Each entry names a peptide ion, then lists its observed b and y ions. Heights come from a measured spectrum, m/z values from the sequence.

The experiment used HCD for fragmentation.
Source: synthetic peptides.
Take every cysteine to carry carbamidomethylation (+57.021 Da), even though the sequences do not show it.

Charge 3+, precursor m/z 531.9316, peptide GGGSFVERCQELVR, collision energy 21
115.050 : 7 b2
172.072 : 7 b3
175.119 : 2 y1
259.104 : 16 b4
274.187 : 2 y2
387.271 : 6 y3
395.696 : 2 b8++
402.705 : 1 y6++
406.172 : 9 b5
475.711 : 2 b9++
480.756 : 15 y7++
505.241 : 7 b6
516.314 : 7 y4
539.740 : 4 b10++
545.277 : 65 y8++
594.811 : 97 y9++
604.262 : 3 b11++
634.283 : 2 b7
644.373 : 3 y5
660.804 : 1 b12++
668.346 : 100 y10++
710.338 : 1 b13++
711.862 : 27 y11++
740.372 : 37 y12++
768.883 : 1 y13++
790.384 : 1 b8
804.403 : 3 y6
950.415 : 1 b9

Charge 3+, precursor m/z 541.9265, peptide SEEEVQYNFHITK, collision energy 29
147.113 : 13 y1
217.082 : 100 b2
248.160 : 29 y2
249.655 : 1 y4++
323.190 : 1 y5++
346.124 : 13 b3
361.245 : 15 y3
380.211 : 4 y6++
461.743 : 15 y7++
475.167 : 12 b4
498.303 : 18 y4
525.772 : 18 y8++
574.235 : 5 b5
575.306 : 25 y9++
632.267 : 1 b10++
639.828 : 10 y10++
645.372 : 14 y5
688.810 : 1 b11++
702.294 : 1 b6
704.349 : 23 y11++
759.415 : 25 y6
768.870 : 2 y12++
865.357 : 1 b7
922.478 : 42 y7
1050.537 : 18 y8
1149.605 : 6 y9
1263.528 : 1 b10
1278.648 : 1 y10

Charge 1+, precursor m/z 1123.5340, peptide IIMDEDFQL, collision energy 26
227.175 : 41 b2
260.160 : 20 y2
358.216 : 12 b3
407.229 : 12 y3
473.243 : 26 b4
602.285 : 28 b5
651.298 : 7 y5
717.312 : 100 b6
864.381 : 70 b7
897.366 : 22 y7
992.439 : 79 b8

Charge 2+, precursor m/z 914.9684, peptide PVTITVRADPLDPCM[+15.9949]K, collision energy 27
147.113 : 5 y1
197.128 : 3 b2
294.148 : 4 y2
298.176 : 3 b3
454.179 : 3 y3
551.232 : 76 y4
666.259 : 4 y5
767.477 : 3 b7
816.908 : 5 y14++
841.916 : 2 b15++
876.395 : 20 y7
953.541 : 45 b9
1163.678 : 7 b11
1218.561 : 2 y10
1278.705 : 100 b12
1418.677 : 2 y12

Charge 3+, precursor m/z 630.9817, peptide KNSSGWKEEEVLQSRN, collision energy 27
133.061 : 32 y1
243.145 : 6 b2
330.177 : 4 b3
376.194 : 29 y3
417.209 : 4 b4
459.227 : 21 b8++
504.252 : 52 y4
523.749 : 10 b9++
588.270 : 30 b10++
616.318 : 12 y10++
617.337 : 73 y5
637.804 : 31 b11++
660.310 : 24 b6
694.346 : 26 b12++
716.405 : 33 y6
758.376 : 6 b13++
781.384 : 9 y13++
788.405 : 10 b7
824.900 : 61 y14++
845.448 : 21 y7
879.942 : 5 b15++
881.921 : 100 y15++
917.448 : 11 b8
974.490 : 19 y8
1103.533 : 10 y9

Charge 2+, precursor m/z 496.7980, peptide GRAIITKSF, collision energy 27
166.086 : 19 y1
214.130 : 4 b2
253.118 : 65 y2
285.167 : 1 b3
306.695 : 1 b6++
370.742 : 11 b7++
381.213 : 15 y3
398.251 : 10 b4
414.259 : 90 b8++
482.261 : 10 y4
511.335 : 46 b5
612.383 : 82 b6
708.429 : 1 y6
740.478 : 100 b7
779.466 : 2 y7
827.510 : 3 b8

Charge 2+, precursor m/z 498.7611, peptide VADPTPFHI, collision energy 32
132.102 : 3 y1
171.113 : 59 b2
257.145 : 5 y4++
269.161 : 56 y2
286.140 : 30 b3
307.668 : 2 y5++
356.195 : 25 y6++
383.193 : 4 b4
413.708 : 3 y7++
416.229 : 9 y3
484.240 : 1 b5
513.282 : 100 y4
581.293 : 4 b6
614.330 : 23 y5
711.382 : 71 y6
826.409 : 25 y7
897.446 : 15 y8

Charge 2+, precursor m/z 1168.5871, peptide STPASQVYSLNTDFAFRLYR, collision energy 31
175.119 : 40 y1
671.336 : 11 b7
833.423 : 10 y13++
882.957 : 8 y14++
921.431 : 7 b9
972.541 : 100 y7
990.502 : 14 y16++
1074.547 : 79 y18++
1665.838 : 9 y13
1764.907 : 9 y14

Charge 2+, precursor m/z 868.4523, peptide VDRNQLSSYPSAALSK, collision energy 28
147.113 : 26 y1
234.145 : 87 y2
347.229 : 44 y3
371.204 : 7 b3
418.266 : 33 y4
485.247 : 4 b4
489.303 : 12 y5
532.262 : 7 b9++
576.335 : 5 y6
580.788 : 3 b10++
613.305 : 6 b5
624.304 : 12 b11++
659.823 : 19 b12++
673.388 : 78 y7
695.341 : 32 b13++
726.389 : 20 b6
751.884 : 5 b14++
761.405 : 57 y14++
795.400 : 9 b15++
813.421 : 13 b7
818.918 : 5 y15++
836.451 : 15 y8
900.453 : 21 b8
923.483 : 10 y9
1010.515 : 18 y10
1063.517 : 100 b9
1123.599 : 5 y11
1160.569 : 3 b10
1247.601 : 12 b11
1251.658 : 3 y12
1318.639 : 21 b12
1365.701 : 4 y13
1389.676 : 47 b13
1502.760 : 43 b14
1589.792 : 13 b15

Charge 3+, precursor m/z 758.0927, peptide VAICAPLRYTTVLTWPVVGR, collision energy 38
171.113 : 39 b2
175.119 : 22 y1
232.140 : 6 y2
264.169 : 9 y5++
284.197 : 24 b3
331.209 : 10 y3
357.208 : 2 y6++
430.277 : 8 y4
444.228 : 4 b4
515.265 : 3 b5
527.330 : 100 y5
696.388 : 5 y12++
713.409 : 28 y6
774.438 : 3 y13++
814.457 : 32 y7
830.980 : 2 y14++
879.507 : 22 y15++
881.503 : 2 b8
915.025 : 15 y16++
927.541 : 17 y8
995.041 : 29 y17++
1026.609 : 5 y9
1044.566 : 2 b9
1051.583 : 9 y18++
1087.101 : 5 y19++
1127.657 : 5 y10
1246.661 : 7 b11
1345.730 : 4 b12
1391.768 : 5 y12
1458.814 : 2 b13
1559.861 : 2 b14

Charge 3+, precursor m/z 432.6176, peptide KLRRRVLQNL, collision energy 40
132.102 : 70 y1
246.145 : 7 y2
355.748 : 29 b5++
398.287 : 7 b3
405.283 : 7 b6++
461.825 : 93 b7++
525.854 : 100 b8++
582.875 : 79 b9++
584.375 : 10 y9++

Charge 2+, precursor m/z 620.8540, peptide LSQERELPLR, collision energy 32
175.119 : 100 y1
201.123 : 9 b2
385.256 : 25 y3
392.245 : 40 y6++
477.256 : 20 b8++
498.340 : 34 y4
614.326 : 15 b5
627.382 : 19 y5
743.368 : 31 b6
856.452 : 47 b7
1066.589 : 50 b9

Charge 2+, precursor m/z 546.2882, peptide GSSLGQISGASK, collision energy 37
145.061 : 8 b2
147.113 : 8 y1
232.093 : 6 b3
234.145 : 20 y2
305.182 : 10 y3
345.177 : 2 b4
362.203 : 25 y4
374.203 : 1 y8++
402.198 : 1 b5
449.235 : 56 y5
530.257 : 1 b6
562.320 : 38 y6
690.378 : 12 y7
730.373 : 11 b8
747.400 : 100 y8
860.484 : 14 y9
947.516 : 6 y10